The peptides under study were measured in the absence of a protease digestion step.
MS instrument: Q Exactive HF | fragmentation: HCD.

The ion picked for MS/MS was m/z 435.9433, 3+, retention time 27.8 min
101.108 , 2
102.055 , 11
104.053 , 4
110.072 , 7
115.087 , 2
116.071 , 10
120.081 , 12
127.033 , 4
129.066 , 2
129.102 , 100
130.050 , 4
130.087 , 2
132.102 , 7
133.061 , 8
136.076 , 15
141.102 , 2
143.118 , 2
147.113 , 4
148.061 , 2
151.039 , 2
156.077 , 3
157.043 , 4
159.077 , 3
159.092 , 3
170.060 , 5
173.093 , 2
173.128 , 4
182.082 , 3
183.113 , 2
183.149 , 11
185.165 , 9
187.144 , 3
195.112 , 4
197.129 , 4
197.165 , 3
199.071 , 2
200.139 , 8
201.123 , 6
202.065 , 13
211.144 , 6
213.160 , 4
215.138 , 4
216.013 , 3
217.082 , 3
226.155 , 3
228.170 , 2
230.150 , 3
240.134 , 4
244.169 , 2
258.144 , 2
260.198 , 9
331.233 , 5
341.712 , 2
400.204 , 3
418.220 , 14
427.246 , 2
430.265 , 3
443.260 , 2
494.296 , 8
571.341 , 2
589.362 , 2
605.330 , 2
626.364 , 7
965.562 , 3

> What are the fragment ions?
101.108: a1
102.055: Imm-E
132.102: y1
136.076: Imm-Y
211.144: b2-NH3
228.170: b2
260.198: y2
331.233: y3
341.712: b6-NH3 2+
430.265: prec-NH3 3+
494.296: y4
589.362: y10 2+
965.562: y8

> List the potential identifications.
KVLTKEIYAKL
Assignment confidence: firm
Close rivals: n/a